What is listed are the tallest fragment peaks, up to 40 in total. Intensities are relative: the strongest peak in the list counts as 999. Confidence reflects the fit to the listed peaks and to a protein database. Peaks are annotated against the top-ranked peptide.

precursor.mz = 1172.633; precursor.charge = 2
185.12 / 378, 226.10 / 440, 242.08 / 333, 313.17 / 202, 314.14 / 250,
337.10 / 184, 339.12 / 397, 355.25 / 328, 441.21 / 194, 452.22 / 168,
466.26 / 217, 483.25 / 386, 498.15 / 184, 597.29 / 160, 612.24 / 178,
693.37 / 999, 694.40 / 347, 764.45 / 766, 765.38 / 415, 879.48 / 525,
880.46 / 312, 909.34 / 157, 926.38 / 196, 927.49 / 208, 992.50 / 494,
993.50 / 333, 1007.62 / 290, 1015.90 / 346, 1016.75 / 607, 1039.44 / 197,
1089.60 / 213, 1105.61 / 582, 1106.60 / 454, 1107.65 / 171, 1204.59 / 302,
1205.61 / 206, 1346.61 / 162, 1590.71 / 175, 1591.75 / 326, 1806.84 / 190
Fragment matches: {"y_2": 242.08, "y_3": 355.25, "y_4": 483.25, "y_6": 693.37, "y_7": 764.45, "y_8": 879.48, "y_9": 992.50, "y_10": 1105.61, "y_11": 1204.59, "y_15": 1590.71, "y_19²⁺": 1015.90, "b_2": 185.12, "b_3": 314.14, "y_3-H2O": 337.10, "y_4-NH3": 466.26, "y_6 13C": 694.40, "y_7 13C": 765.38, "y_8 13C": 880.46, "y_9 13C": 993.50, "y_10 13C": 1106.60, "y_11 13C": 1205.61}
Top candidate: LAEPQSQGNSQVLLDAPIQLSK(+8.01)
Confidence: 99%
Next best: -
Molecular formula: C95[13C]6H170N26[15N]2O35
Monoisotopic mass: 2343.2525 Da
Protein: ATP-binding cassette sub-family F member 3 (ABCF3, Q9NUQ8)
Position in protein: 74-95
Organism: Homo sapiens
Neutral mass: 2343.251 Da

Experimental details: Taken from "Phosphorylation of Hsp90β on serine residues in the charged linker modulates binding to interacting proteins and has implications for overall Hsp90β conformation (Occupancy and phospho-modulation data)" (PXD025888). The material is from Homo sapiens. The data come from Orbitrap Fusion. MS2 resolution: low (0.5 m/z tolerance).